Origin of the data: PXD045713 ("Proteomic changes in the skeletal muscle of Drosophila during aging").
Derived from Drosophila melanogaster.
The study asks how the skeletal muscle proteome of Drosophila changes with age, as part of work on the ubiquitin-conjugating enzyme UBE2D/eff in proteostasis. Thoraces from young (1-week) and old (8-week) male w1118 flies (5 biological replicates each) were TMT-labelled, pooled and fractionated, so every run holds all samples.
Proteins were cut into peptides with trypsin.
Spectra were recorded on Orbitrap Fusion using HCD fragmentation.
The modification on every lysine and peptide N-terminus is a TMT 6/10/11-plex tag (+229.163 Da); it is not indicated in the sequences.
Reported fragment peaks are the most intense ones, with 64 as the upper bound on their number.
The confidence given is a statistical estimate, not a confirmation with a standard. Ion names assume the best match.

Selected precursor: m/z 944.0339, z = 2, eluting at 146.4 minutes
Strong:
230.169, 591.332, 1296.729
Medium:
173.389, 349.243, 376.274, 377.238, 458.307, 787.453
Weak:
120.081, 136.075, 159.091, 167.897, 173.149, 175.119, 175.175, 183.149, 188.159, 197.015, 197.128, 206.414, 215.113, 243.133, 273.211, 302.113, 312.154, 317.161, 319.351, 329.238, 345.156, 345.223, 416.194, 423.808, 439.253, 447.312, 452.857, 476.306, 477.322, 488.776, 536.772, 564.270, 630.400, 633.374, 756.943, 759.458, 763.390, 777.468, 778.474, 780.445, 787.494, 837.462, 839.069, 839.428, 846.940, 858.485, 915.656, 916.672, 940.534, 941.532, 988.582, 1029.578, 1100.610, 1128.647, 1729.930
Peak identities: imm(F) at 120.081; imm(W) at 159.091; y1 at 175.119; internal-PV at 197.128; y2-NH3 at 215.113; tag ion at 230.169; internal-LE at 243.133; internal-WD at 302.113; internal-VDP at 312.154; y3 at 345.223; a1 at 349.243; b1 at 377.238; internal-PVLE at 439.253; y4 at 458.307; b2 at 476.306; b3 at 591.332; a5 at 759.458; b5 at 787.453; y7 at 858.485; b7 at 1029.578; y9 at 1100.610; b8 at 1128.647; y11 at 1296.729
Suggested sequence: FVDPVLEVWDIIGR, 0.99
Calculated mass: 1886.0505 Da; Explained intensity: 65%; Bond coverage: 9 of 13; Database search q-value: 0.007; Precursor neutral mass: 1886.053 Da; Residues whose order the peaks leave open: P4-V5, L6-E7, W9-D10, I12-G13